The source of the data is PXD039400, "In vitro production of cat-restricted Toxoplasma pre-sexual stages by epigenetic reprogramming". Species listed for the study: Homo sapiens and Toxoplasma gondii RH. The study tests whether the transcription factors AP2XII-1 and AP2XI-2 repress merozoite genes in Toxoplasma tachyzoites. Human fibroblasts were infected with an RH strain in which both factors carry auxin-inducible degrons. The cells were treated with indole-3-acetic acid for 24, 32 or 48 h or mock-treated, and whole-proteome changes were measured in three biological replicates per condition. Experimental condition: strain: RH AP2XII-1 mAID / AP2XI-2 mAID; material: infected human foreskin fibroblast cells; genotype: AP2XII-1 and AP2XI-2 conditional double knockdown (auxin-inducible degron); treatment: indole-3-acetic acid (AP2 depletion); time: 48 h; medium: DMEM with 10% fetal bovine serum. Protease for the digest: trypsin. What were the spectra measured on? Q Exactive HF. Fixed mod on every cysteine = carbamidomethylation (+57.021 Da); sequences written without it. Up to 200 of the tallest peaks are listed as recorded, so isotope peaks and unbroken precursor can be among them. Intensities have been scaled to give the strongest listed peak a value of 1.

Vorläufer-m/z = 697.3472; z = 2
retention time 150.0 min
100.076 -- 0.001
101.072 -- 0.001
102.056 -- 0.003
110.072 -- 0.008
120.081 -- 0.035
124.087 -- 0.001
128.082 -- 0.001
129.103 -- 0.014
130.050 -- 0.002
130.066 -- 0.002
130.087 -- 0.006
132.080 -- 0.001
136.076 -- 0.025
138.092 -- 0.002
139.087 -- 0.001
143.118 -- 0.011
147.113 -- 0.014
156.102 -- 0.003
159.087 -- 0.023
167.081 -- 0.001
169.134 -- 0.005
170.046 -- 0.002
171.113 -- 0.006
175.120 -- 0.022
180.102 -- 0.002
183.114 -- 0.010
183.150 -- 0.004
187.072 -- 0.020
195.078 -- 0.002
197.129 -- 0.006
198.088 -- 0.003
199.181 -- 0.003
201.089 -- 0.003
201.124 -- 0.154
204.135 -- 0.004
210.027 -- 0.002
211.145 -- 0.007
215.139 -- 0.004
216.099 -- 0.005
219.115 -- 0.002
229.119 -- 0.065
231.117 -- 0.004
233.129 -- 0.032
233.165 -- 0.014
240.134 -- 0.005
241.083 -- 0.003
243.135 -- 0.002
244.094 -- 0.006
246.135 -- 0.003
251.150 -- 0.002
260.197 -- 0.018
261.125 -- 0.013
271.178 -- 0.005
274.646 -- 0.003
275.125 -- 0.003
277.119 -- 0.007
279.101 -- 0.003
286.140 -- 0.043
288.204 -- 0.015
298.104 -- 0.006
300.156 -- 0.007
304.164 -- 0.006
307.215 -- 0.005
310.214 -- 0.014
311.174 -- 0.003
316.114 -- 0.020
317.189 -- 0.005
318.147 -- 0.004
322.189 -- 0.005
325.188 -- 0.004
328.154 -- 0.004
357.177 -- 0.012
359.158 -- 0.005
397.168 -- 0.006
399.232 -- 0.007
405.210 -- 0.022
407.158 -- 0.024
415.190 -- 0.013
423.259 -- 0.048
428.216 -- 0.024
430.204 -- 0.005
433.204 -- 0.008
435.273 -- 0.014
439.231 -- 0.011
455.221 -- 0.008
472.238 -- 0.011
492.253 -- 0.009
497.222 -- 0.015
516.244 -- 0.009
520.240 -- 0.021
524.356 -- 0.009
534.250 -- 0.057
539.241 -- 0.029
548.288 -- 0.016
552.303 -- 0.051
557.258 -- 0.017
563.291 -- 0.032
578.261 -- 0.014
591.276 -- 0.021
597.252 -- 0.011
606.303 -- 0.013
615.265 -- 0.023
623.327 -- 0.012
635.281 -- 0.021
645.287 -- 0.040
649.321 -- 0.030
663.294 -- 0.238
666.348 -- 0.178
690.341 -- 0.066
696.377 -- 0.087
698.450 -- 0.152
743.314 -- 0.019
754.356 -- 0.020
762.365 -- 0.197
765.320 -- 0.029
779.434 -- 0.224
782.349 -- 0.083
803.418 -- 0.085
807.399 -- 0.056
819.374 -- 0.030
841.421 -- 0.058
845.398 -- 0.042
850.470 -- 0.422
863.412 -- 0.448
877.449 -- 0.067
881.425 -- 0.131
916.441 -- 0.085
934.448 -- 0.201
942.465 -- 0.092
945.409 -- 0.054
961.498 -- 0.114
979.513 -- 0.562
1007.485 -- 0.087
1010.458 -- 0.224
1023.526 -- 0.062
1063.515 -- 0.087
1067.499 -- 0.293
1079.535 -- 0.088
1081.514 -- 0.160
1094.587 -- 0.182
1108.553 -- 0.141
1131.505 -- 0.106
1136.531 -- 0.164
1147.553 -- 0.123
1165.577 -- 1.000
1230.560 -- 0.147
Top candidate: DLGEEALNEYLK (0.99)
Modifications: none; Chemical formula: C61H96N14O23; Calculated mass: 1392.6773 Da; Intensity explained: 43%; Bond coverage: 10 of 11; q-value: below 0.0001; From protein: Mitochondrial 10-formyltetrahydrofolate dehydrogenase (ALDH1L2, Q3SY69); Neutral mass: 1392.680 Da
Fragment annotation: 147.113 y1+, 260.197 y2+, 423.259 y3+, 552.303 y4+, 666.348 y5+, 779.434 y6+, 850.470 y7+, 979.513 y8+, 1108.553 y9+, 1165.577 y10+, 229.119 b2+, 286.140 b3+, 615.265 b6+, 129.103 y1-H2O+, 130.087 y1-NH3+, 649.321 y5-NH3+, 961.498 y8-H2O+, 397.168 b4-H2O+, 597.252 b6-H2O+, 1230.560 b11-NH3+, 201.124 a2+, 143.118 internal-LG-CO, 171.113 internal-LG, 187.072 internal-GE, 201.089 internal-EA, 216.099 internal-NE-CO, 244.094 internal-NE, 298.104 internal-GEE-H2O, 300.156 internal-LGE, 316.114 internal-GEE, 357.177 internal-LNE, 407.158 internal-NEY, 428.216 internal-EALN, 520.240 internal-LNEY, 102.056 E immonium, 136.076 Y immonium
Likely also present: DKGNYGFVEFATVEETER/3 at m/z 697.66, with 175.120 y1+, 304.164 y2+, 405.210 y3+, 534.250 y4+, 578.261 b5+, 635.281 b6+, 663.294 y5+, 762.365 y6+, 782.349 b7+, 863.412 y7+, 934.448 y8+, 1010.458 b9+, 1081.514 y9+